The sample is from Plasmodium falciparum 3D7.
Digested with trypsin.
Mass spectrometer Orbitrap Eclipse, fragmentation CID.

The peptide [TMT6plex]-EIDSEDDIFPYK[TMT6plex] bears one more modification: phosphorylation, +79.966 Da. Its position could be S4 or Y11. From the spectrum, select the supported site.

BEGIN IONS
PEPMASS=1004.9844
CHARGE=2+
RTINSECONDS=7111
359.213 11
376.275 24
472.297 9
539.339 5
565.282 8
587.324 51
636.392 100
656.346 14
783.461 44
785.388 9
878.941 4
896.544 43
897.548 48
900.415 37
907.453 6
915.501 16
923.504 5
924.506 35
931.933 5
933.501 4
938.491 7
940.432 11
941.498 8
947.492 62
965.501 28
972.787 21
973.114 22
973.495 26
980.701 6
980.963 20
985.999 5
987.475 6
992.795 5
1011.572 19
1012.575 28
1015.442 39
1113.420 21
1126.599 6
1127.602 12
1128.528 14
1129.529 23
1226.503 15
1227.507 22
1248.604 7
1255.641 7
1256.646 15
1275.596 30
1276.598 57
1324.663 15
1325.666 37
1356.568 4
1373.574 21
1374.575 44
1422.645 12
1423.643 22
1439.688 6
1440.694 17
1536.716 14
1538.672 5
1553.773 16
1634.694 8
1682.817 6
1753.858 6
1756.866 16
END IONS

For y3 at 636.392, y4 at 783.461 and y5 at 896.544, S4 gives a match and placement on Y11 gives none. Modified at S4: [TMT6plex]-EIDS[Phospho]EDDIFPYK[TMT6plex].

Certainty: 0.99
Fragment matches: {"359.213": "b1", "376.275": "y1", "472.297": "b2", "539.339": "y2", "587.324": "b3", "636.392": "y3", "656.346": "b4-H3PO4", "783.461": "y4", "785.388": "b5-H3PO4", "896.544": "y5", "897.548": "y5 M+1", "900.415": "b6-H3PO4", "1011.572": "y6", "1015.442": "b7-H3PO4", "1113.420": "b7", "1126.599": "y7", "1128.528": "b8-H3PO4", "1226.503": "b8", "1227.507": "b8 M+1", "1255.641": "y8", "1275.596": "b9-H3PO4", "1324.663": "y9-H3PO4", "1373.574": "b9", "1422.645": "y9", "1439.688": "y10-H3PO4"}